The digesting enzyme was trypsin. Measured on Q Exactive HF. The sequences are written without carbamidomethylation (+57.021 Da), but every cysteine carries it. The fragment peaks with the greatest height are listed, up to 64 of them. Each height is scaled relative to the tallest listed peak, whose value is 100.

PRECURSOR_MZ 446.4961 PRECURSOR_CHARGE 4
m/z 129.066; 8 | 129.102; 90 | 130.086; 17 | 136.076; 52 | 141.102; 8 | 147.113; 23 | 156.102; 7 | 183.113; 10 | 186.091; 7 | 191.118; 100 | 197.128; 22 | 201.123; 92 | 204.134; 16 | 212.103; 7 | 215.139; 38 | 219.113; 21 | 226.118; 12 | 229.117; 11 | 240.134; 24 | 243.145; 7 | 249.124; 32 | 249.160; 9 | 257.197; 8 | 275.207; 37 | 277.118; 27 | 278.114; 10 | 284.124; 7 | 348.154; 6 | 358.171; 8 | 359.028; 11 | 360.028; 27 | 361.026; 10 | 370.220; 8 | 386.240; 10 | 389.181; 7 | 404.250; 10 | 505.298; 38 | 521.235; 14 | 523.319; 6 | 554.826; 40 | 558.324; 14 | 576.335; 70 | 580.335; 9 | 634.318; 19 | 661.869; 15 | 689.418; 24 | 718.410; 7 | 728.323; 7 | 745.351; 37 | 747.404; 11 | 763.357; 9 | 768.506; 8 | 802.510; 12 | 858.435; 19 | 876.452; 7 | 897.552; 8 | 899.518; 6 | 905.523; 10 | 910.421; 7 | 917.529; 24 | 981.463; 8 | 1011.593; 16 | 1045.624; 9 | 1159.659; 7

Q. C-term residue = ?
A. That is lysine (K).

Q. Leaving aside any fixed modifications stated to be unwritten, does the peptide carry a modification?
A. No modification to report.

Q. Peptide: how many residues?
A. 15 amino acid residues.

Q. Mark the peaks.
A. y1 = 147.113, y2 = 275.207, y3 = 404.250, y4 = 505.298, y5 = 576.335, y6 = 689.418, y7 = 802.510, y8 = 917.529, y9 = 1045.624, y9 2+ = 523.319, y10 = 1159.659, y10 2+ = 580.335, y11 2+ = 661.869, y12 2+ = 718.410, b2 = 219.113, b3 = 348.154, b8 = 981.463, y1-H2O = 129.102, y1-NH3 = 130.086, y2-H2O = 257.197, y3-H2O = 386.240, y5-H2O = 558.324, y8-H2O = 899.518, a2 = 191.118, DL-CO internal = 201.123, DL internal = 229.117, NK internal = 243.145, FE-CO internal = 249.124, FE internal = 277.118, YN internal = 278.114, NKD internal = 358.171, YNKD internal = 521.235, imm(Y) = 136.076

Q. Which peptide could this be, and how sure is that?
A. AFEIYNKDLLATEKK [0.99]

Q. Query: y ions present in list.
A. y1, y2, y3, y4, y5, y6, y7, y8, y9, y10, y11 and y12.

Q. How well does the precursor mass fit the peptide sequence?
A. With a calculated m/z of 446.4964, the error comes to -0.6 ppm.